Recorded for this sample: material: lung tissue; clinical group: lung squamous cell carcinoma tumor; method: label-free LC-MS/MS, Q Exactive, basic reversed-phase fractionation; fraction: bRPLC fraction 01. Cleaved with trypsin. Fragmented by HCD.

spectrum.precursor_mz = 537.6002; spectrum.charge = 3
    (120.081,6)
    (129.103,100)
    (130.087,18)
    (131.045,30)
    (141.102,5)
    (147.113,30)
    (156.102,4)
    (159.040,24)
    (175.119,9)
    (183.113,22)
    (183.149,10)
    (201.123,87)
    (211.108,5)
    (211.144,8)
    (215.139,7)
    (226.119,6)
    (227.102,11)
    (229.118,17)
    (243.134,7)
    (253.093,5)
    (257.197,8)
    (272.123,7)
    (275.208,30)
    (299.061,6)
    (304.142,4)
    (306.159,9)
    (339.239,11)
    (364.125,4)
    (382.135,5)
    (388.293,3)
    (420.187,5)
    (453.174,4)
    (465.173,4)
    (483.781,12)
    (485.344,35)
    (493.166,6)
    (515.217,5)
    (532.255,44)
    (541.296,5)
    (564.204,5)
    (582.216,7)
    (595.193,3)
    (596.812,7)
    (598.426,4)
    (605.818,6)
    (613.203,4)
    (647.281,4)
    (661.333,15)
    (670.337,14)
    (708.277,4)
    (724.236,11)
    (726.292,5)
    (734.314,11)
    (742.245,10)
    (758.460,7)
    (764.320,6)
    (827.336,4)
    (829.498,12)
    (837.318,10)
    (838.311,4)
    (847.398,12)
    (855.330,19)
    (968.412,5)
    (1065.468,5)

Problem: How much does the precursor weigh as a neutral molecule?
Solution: 1609.779 Da. Working: subtract the proton mass 1.00728 from the m/z, then multiply by 3.

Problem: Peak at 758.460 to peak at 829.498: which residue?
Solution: The observed gap, 71.038, agrees with the residue mass of alanine (A), 71.037.

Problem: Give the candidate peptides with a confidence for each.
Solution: {"[Carbamyl]-DLEEDHAC[Carbamidomethyl]IPIKK": "very high, 99%"}

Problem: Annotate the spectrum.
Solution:
mz,ion
129.103,y1-H2O
485.344,y4
131.045,a1
147.113,y1
275.208,y2
159.040,b1
130.087,y1-NH3
661.333,y11-H2O++
670.337,y11++
483.781,y8++
829.498,y7
339.239,internal PIK
257.197,y2-H2O
272.123,b2
758.460,y6
596.812,y10-H2O++
605.818,y10++
541.296,y9++
382.135,internal EDH
364.125,internal EDH-H2O
453.174,internal EDHA
598.426,y5
388.293,y3